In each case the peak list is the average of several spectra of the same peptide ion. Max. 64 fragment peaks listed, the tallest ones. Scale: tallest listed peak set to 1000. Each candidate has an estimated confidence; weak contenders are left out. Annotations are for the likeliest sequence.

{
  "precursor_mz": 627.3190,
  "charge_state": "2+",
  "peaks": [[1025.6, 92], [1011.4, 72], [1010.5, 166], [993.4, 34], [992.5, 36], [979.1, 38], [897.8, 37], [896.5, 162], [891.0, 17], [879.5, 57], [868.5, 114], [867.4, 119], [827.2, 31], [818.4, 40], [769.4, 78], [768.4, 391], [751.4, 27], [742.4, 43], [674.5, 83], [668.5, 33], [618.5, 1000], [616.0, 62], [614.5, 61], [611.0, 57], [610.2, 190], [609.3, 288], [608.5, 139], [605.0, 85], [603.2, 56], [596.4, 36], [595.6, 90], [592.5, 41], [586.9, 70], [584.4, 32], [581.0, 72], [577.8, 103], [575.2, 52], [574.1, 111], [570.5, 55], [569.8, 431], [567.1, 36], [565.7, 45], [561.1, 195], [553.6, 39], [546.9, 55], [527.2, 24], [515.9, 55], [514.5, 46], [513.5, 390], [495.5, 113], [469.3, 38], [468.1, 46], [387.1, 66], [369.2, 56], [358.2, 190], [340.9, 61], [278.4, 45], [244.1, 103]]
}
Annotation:
y2 +PK: 244.1
y3 +N: 358.2
y4 +H: 495.5
y5 +L: 608.5
y6 +C(+57.02): 768.4
y7 +V: 867.4
y9 +GT: 1025.6
y9 2+: 513.5
y10 2+ +L: 569.8
b4: 387.1
b8: 896.5
b9 +N: 1010.5
y6-NH3: 751.4
y10-H2O 2+: 561.1
b4-H2O: 369.2
b9-H2O: 992.5
prec-H2O 2+: 618.5
y6 isotope: 769.4
b9 isotope: 1011.4
Sequence: DLGTVC(+57.02)LHNPK
Assignment confidence: 0.99
Calculated mass: 1252.6234 Da | Bond coverage: 8 of 10 | Source protein: Uncharacterized protein C126.13c (SPCC126.13c, O94405) | Location: 103-113 | Organism: Schizosaccharomyces pombe

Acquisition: Sample species: Schizosaccharomyces pombe. The experiment used CID for fragmentation. Fragment tolerance: 0.5 m/z.